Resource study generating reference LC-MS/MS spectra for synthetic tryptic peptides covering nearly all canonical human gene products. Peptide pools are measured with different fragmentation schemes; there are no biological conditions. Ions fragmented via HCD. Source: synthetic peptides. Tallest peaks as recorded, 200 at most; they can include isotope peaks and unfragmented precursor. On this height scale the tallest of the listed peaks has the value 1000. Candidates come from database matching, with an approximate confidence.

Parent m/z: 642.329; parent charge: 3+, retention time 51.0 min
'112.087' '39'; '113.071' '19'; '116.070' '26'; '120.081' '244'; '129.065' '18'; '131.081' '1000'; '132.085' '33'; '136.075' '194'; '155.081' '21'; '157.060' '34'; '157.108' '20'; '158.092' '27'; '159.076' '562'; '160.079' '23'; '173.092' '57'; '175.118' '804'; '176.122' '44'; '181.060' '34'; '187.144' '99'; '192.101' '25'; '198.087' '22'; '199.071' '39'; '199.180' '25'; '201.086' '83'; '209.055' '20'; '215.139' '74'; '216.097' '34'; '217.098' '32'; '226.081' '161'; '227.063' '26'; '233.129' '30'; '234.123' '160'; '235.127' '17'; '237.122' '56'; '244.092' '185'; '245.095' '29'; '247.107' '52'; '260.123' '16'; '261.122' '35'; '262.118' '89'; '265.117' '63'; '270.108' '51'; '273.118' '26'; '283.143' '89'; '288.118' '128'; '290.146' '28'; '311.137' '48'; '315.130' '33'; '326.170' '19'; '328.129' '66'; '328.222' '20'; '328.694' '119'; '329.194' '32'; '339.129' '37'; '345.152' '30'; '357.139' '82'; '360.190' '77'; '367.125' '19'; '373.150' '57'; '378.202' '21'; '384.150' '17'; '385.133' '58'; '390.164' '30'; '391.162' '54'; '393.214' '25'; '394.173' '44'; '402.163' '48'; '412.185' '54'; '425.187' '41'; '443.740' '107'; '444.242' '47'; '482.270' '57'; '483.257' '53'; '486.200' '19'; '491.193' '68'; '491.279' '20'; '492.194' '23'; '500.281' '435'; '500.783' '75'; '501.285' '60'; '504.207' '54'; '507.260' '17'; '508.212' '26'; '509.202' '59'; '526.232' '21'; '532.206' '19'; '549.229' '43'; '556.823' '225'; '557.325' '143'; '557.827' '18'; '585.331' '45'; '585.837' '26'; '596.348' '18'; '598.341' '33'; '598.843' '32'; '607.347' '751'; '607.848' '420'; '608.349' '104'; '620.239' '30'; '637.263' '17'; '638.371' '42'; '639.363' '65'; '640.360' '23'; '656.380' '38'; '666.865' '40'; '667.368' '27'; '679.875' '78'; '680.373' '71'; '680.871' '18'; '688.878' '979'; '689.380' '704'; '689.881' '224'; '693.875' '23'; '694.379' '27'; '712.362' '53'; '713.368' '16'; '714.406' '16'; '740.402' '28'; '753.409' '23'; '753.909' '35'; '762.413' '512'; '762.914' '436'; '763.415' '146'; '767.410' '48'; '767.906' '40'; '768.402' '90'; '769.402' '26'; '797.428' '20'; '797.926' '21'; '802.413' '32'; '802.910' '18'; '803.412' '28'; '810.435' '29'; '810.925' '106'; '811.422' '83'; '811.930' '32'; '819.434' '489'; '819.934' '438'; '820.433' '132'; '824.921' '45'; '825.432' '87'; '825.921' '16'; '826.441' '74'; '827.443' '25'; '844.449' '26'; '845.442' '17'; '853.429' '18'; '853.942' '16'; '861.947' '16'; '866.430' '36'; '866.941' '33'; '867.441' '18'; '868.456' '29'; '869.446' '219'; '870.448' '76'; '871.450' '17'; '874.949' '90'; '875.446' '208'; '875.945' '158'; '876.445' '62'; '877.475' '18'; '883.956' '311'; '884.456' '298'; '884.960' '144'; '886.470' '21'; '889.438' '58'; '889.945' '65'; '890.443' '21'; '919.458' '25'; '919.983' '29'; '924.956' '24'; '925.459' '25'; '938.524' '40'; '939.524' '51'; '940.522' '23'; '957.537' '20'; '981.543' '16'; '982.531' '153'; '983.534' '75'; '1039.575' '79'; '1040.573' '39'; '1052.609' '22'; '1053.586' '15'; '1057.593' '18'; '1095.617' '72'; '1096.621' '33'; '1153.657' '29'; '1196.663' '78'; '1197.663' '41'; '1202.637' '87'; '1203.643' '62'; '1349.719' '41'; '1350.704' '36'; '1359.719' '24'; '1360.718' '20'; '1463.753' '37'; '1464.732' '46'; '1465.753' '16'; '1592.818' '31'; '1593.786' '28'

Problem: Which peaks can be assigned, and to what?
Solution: 112.087 imm R-NH3, 120.081 imm F, 131.081 a2, 132.085 a2 isotope, 136.075 imm Y, 157.108 y1-H2O, 158.092 y1-NH3, 159.076 b2, 160.079 b2 isotope, 173.092 int. AE-CO, 175.118 y1, 176.122 y1 isotope, 187.144 int. TL-CO, 201.086 int. AE, 215.139 int. TL, 216.097 int. EN-CO, 226.081 int. EN-H2O, 234.123 int. NF-CO, 235.127 int. NF-CO isotope, 237.122 int. YT-CO, 244.092 int. EN, 245.095 int. EN isotope, 247.107 int. YT-H2O, 260.123 a3, 262.118 int. NF, 265.117 int. YT, 270.108 b3-H2O, 273.118 y2-NH3, 283.143 int. FY-CO, 288.118 b3, 290.146 y2, 311.137 int. FY, 315.130 int. AEN, 326.170 int. PLD, 328.222 int. TLL, 328.694 y5²⁺, 329.194 y5²⁺ isotope, 360.190 int. YTL-H2O, 373.150 int. ENF-H2O, 378.202 int. YTL, 384.150 b4-H2O, 385.133 b4-NH3, 391.162 int. ENF, 393.214 y6²⁺, 394.173 int. FYT-H2O, 402.163 b4, 412.185 int. FYT, 443.740 y7²⁺, 444.242 y7²⁺ isotope, 482.270 y4-H2O, 483.257 y4-NH3, 491.279 y8-H2O²⁺, 500.281 y4, 501.285 y4 isotope, 526.232 int. NFYT, 532.206 b5-NH3, 549.229 b5, 556.823 y9²⁺, 557.325 y9²⁺ isotope, 557.827 y9²⁺ 2nd isotope, 598.341 y10-H2O²⁺, 598.843 y10-H2O²⁺ isotope, 607.347 y10²⁺, 607.848 y10²⁺ isotope, 608.349 y10²⁺ 2nd isotope, 638.371 y5-H2O, 656.380 y5, 679.875 y11-H2O²⁺, 680.373 y11-H2O²⁺ isotope, 680.871 y11-H2O²⁺ 2nd isotope, 688.878 y11²⁺, 689.380 y11²⁺ isotope, 689.881 y11²⁺ 2nd isotope, 753.409 y12-H2O²⁺, 753.909 y12-H2O²⁺ isotope, 762.413 y12²⁺, 762.914 y12²⁺ isotope, 763.415 y12²⁺ 2nd isotope, 767.410 y6-H2O, 768.402 y6-NH3, 769.402 y6-NH3 isotope, 810.435 y13-H2O²⁺, 810.925 y13-NH3²⁺, 811.422 y13-NH3²⁺ isotope, 811.930 y13-NH3²⁺ 2nd isotope, 819.434 y13²⁺, 819.934 y13²⁺ isotope, 820.433 y13²⁺ 2nd isotope, 868.456 y7-H2O, 869.446 y7-NH3, 870.448 y7-NH3 isotope, 871.450 y7-NH3 2nd isotope, 874.949 y14-H2O²⁺, 875.446 y14-NH3²⁺, 875.945 y14-NH3²⁺ isotope, 876.445 y14-NH3²⁺ 2nd isotope, 883.956 y14²⁺, 884.456 y14²⁺ isotope, 884.960 y14²⁺ 2nd isotope, 886.470 y7, 981.543 y8-H2O, 982.531 y8-NH3, 983.534 y8-NH3 isotope, 1095.617 y9-NH3, 1096.621 y9-NH3 isotope, 1196.663 y10-NH3, 1197.663 y10-NH3 isotope, 1359.719 y11-NH3, 1360.718 y11-NH3 isotope

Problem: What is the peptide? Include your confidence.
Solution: SAENFYTLLTERPLDR
ID confidence: 0.99
Could also be: n/a

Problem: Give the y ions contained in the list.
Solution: y1, y2, y4, y5, y6, y7, y9, y10, y11, y12, y13 and y14.

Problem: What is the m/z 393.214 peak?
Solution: At m/z 393.214: y6²⁺, corresponding to the last 6 residues (ERPLDR), charge 2+.

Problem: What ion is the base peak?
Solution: The peak at m/z 131.081 is assigned to a2, which represents the first 2 residues (SA), charge 1+, minus CO.